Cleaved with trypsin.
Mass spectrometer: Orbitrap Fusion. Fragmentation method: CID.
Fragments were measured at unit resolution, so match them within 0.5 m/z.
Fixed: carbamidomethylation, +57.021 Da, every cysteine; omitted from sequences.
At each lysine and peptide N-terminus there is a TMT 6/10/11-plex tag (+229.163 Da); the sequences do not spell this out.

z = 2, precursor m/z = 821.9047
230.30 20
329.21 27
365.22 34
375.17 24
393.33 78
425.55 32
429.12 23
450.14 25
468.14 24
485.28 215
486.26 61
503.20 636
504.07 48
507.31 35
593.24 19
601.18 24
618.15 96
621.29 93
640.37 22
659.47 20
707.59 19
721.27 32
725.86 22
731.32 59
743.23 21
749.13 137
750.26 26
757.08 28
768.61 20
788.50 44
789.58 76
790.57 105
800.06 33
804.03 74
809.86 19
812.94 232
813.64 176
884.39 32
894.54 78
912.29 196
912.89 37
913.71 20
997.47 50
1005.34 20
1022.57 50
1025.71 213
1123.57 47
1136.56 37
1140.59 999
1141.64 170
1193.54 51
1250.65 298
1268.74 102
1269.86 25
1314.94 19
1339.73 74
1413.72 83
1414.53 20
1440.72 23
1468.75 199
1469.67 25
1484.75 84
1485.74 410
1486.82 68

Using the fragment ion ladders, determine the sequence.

Precursor m/z = 821.9047, charge = 2+, neutral mass = 1641.795 Da.

For the y series, read from the C-terminus and start from water plus a proton (19.018):
y 375.17: +356.15 = a gap, left open
y 503.20: +128.03 = Q
y 618.15: +114.95 = D
y 1022.57: +404.42 = a gap, left open
y 1136.56: +113.99 = N
y 1193.54: +56.98 = G
y 1250.65: +57.11 = G
From the last y ion to the whole peptide (MH+): 392.15 = Y with the terminal +229.16

b ladder (N-terminus first), start = proton (1.007):
b1 393.33: +392.32 = Y with the terminal +229.16
b2 450.14: +56.81 = G
b3 507.31: +57.17 = G
b4 621.29: +113.98 = N
b6 912.29: +291.00 = a gap (could be C(+57.02) + M, or Q + Y, in either order)
b7 1025.71: +113.42 = L/I
b8 1140.59: +114.88 = D
b9 1268.74: +128.15 = Q
b10 1339.73: +70.99 = A
b11 1468.75: +129.02 = E
From the last b ion to the whole peptide (MH+, less water): 156.04 = R

From these steps alone: YGGN<gap 291.00>LDQAER. I and L are not distinguished.

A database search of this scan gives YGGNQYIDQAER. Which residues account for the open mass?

291.00 = QY (calculated 291.122)
Its calculated mass is 1641.795 Da, and the precursor gives 1641.795.

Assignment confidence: 0.99
Explained peaks: a(1) 365.22, y(3) 375.17, b(1) 393.33, b(2) 450.14, y(4)-H2O 485.28, y(4) 503.20, y(4) isotope 504.07, b(3) 507.31, y(5)-NH3 601.18, y(5) 618.15, b(4) 621.29, parent-H2O++ 812.94, b(6) 912.29, y(8) 1022.57, b(7) 1025.71, b(8)-NH3 1123.57, y(9) 1136.56, b(8) 1140.59, b(8) isotope 1141.64, y(10) 1193.54, y(11) 1250.65, b(9) 1268.74, b(9) isotope 1269.86, b(10) 1339.73, a(11) 1440.72, b(11) 1468.75, b(11) isotope 1469.67